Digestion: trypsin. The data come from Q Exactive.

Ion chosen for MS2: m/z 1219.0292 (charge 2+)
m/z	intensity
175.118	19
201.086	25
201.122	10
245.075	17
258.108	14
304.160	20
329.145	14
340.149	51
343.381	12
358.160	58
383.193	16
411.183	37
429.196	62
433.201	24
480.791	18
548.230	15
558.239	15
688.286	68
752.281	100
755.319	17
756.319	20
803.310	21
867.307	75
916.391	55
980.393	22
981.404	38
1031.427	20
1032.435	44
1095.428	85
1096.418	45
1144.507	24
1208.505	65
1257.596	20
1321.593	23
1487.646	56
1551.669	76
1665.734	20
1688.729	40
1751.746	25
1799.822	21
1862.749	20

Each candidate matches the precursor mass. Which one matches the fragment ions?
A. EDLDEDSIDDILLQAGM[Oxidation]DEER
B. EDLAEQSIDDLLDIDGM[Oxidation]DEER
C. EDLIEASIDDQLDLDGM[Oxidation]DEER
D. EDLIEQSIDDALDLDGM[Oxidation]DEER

Which one? B, EDLAEQSIDDLLDIDGM[Oxidation]DEER. Matched b and y ions per candidate: 7 for A, 15 for B, 11 for C and 12 for D.

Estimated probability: 99%
Fragment assignments:
175.118	y1
201.086	internal AE
201.122	internal SI
245.075	b2
258.108	internal EQ
304.160	y2
329.145	internal AEQ
340.149	b3-H2O
358.160	b3
411.183	b4-H2O
429.196	b4
433.201	y3
548.230	y4
558.239	b5
688.286	y6-CH4SO
752.281	y6
755.319	b7-H2O
803.310	y7-CH4SO
867.307	y7
916.391	y8-CH4SO
980.393	y8
1031.427	y9-CH4SO
1095.428	y9
1144.507	y10-CH4SO
1208.505	y10
1257.596	y11-CH4SO
1321.593	y11
1487.646	y13-CH4SO
1751.746	y15